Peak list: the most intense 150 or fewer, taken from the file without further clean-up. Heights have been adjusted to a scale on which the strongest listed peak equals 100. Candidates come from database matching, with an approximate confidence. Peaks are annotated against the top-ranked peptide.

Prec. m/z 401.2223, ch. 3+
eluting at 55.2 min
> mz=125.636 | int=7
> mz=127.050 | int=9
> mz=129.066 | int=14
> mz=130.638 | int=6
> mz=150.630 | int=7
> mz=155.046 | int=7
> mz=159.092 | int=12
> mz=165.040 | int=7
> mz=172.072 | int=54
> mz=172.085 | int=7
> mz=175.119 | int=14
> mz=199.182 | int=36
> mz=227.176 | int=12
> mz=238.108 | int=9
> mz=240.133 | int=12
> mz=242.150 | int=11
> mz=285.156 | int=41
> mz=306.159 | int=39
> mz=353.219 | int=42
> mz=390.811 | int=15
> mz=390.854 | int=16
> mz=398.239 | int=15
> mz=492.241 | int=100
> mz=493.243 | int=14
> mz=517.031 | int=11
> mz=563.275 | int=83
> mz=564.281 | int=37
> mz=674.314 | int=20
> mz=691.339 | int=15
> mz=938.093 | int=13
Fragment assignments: 175.119 [y1 +R], 306.159 [y2 +M], 492.241 [y3 +W], 563.275 [y4 +A], 691.339 [y5 +Q], 172.072 [b2 +GN], 285.156 [b3 +L], 398.239 [b4 +L], 238.108 [y3-NH3^2+], 674.314 [y5-NH3], 155.046 [b2-NH3], 199.182 [internal LL-CO], 227.176 [internal LL], 242.150 [internal LQ], 159.092 [immonium W], 493.243 [y3 isotope], 564.281 [y4 isotope]
Peptide candidates:
1. GNLLLQAWMR, confident, 99%
Formula: C54H88N16O13S
Theoretical neutral mass: 1200.6437 Da
From protein: CMT1A duplicated region transcript 15 protein (CDRT15, Q96T59)
Precursor neutral mass: 1200.645 Da
Order taken from the database: G1-N2

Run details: The sample was sourced from Homo sapiens. Digest: trypsin. Ions fragmented via HCD.